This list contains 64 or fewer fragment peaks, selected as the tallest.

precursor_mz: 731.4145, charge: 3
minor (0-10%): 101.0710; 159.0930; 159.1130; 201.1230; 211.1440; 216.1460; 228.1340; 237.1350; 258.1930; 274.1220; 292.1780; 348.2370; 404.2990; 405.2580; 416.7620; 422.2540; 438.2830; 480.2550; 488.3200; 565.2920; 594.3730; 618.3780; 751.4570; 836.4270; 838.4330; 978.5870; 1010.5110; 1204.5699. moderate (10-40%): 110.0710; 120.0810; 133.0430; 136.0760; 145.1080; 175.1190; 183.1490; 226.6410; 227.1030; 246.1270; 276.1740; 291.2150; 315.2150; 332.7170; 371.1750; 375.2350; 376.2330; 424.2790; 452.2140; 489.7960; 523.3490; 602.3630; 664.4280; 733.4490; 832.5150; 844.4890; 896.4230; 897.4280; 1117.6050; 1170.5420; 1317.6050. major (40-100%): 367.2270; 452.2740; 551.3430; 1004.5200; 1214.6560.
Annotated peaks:
ion	m/z
y1	175.12
y3	375.24
y4	488.32
y5	602.36
y7	844.49
y8	1004.52
y9	1117.61
y10	1214.66
b1	216.15
b2	315.22
b3	452.27
b3++	226.64
b4	551.34
b4++	276.17
b5	664.43
b5++	332.72
b6	751.46
b6++	376.23
b8	978.59
b8++	489.80
b6-H2O	733.45
b6-H2O++	367.23
b7-H2O	832.52
b7-H2O++	416.76
a3	424.28
a4	523.35
int(PL-CO)	183.15
int(LS)	201.12
int(PL)	211.14
int(VQ)	228.13
int(VH)	237.14
int(LC(cam)-CO)	246.13
int(LC(cam))	274.12
int(PLC(cam))	371.18
imm(Q)	101.07
imm(H)	110.07
imm(C(cam))	133.04
cleaved tag	145.11
Peptide candidates: {"(itraq4)-AVHVLSVQPLC(cam)LENLSLR": "99%"}
Chemical formula: C94[13C]3H166N27[15N]O27S; Explained intensity: 73%; Backbone bonds with an ion: 14 of 17; Protein match: Ran guanine nucleotide release factor (Rangrf, Q9JIB0); Observed mass: 2191.222 Da

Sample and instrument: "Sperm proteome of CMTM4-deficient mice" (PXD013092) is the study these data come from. Sample source (organism): Mus musculus. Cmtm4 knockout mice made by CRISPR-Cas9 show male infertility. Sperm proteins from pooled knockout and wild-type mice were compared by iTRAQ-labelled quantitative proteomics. Sample details: material: sperm; itraq mix: Cmtm4 knockout and wild type. The protease here was trypsin. Mass spectrometer used: Q Exactive.